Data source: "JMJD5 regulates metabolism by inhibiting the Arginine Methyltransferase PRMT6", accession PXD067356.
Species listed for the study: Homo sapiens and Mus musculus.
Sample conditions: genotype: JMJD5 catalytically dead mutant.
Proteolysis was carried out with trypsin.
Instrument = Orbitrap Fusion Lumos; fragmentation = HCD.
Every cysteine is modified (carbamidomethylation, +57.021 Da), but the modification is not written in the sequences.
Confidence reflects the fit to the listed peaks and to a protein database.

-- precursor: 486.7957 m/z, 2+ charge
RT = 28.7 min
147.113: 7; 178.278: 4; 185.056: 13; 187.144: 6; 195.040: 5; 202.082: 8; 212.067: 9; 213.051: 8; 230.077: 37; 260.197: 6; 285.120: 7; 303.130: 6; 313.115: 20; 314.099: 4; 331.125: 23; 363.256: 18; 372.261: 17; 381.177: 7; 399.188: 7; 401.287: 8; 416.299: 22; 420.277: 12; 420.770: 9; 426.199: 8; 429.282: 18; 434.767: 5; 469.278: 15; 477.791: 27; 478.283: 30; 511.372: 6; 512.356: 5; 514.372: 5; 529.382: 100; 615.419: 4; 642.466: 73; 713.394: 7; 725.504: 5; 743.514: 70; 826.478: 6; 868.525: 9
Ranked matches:
  DNTIIRLK (very strong, 99%)
Chemical formula: C42H77N13O13
Precursor error: +0.5 ppm
Organism: Homo sapiens
Neutral mass: 971.577 Da
Annotated peaks:
y4: 529.382
y5: 642.466
y6: 743.514
b2: 230.077
prec-NH3^2+: 478.283
prec-H2O^2+: 477.791
b3: 331.125
y3: 416.299
b3-H2O: 313.115
y6-H2O^2+: 363.256
y7^2+: 429.282
y6^2+: 372.261
y7-H2O^2+: 420.277
y7-NH3^2+: 420.770
b2-H2O: 212.067
b2-NH3: 213.051
b4-H2O: 426.199
a2: 202.082
b6: 713.394
y1: 147.113
b7: 826.478
y2: 260.197
y4-H2O: 511.372
a3: 303.130
y6-H2O: 725.504
y4-NH3: 512.356
b3-NH3: 314.099